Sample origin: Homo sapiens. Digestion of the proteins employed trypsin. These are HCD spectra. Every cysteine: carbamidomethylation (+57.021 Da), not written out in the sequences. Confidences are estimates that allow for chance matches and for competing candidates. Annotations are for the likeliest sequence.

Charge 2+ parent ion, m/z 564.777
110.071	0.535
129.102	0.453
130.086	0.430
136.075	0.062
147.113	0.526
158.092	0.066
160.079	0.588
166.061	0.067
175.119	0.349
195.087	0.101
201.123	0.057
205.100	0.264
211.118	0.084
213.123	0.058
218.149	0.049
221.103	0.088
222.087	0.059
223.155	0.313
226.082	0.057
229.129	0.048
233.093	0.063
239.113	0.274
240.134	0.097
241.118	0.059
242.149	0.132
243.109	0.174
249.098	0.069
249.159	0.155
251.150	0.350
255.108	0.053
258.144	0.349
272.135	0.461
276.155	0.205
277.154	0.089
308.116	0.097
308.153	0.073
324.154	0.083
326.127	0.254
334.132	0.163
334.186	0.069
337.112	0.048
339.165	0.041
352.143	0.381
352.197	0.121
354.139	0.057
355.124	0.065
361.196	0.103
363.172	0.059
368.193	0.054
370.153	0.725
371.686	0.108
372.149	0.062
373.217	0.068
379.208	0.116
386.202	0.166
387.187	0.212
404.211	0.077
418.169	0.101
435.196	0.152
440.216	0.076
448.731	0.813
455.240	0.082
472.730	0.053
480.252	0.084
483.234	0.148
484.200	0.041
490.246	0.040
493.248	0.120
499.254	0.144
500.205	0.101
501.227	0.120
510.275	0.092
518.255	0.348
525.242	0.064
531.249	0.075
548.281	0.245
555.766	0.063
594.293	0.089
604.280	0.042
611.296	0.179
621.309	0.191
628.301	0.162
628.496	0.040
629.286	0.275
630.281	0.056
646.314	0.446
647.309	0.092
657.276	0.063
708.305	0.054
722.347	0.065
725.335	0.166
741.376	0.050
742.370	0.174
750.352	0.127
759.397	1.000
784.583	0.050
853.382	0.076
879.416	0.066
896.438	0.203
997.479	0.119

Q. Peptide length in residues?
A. The peptide has 9 residues.

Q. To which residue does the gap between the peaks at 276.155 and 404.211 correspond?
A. Difference 128.056, in line with glutamine (Q) (residue mass 128.059).

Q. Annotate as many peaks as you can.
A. 147.113 [y1 +K], 276.155 [y2 +E], 404.211 [y3 +Q], 518.255 [y4 +N], 646.314 [y5 +Q], 759.397 [y6 +L], 448.731 [y7^2 +H], 499.254 [y8^2 +T], 233.093 [b2 +MT], 370.153 [b3 +H], 483.234 [b4 +L], 611.296 [b5 +Q], 725.335 [b6 +N], 363.172 [b6^2], 853.382 [b7 +Q], 129.102 [y1-H2O], 130.086 [y1-NH3], 258.144 [y2-H2O], 386.202 [y3-H2O], 387.187 [y3-NH3], 501.227 [y4-NH3], 628.301 [y5-H2O], 629.286 [y5-NH3], 741.376 [y6-H2O], 742.370 [y6-NH3], 371.686 [y6-NH3^2], 879.416 [y7-NH3], 440.216 [y7-NH3^2], 490.246 [y8-H2O^2], 352.143 [b3-H2O], 708.305 [b6-NH3], 205.100 [a2], 455.240 [a4], 555.766 [precursor-H2O^2], 211.118 [internal TH-CO], 221.103 [internal TH-H2O], 223.155 [internal HL-CO], 239.113 [internal TH], 242.149 [internal LQ], 243.109 [internal QN], 251.150 [internal HL], 334.186 [internal THL-H2O], 352.197 [internal THL], 354.139 [internal NQE-H2O], 372.149 [internal NQE], 379.208 [internal HLQ], 480.252 [internal THLQ], 493.248 [internal HLQN], 500.205 [internal QNQE], 110.071 [immonium H]

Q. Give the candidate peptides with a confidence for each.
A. MTHLQNQEK
How sure: 99%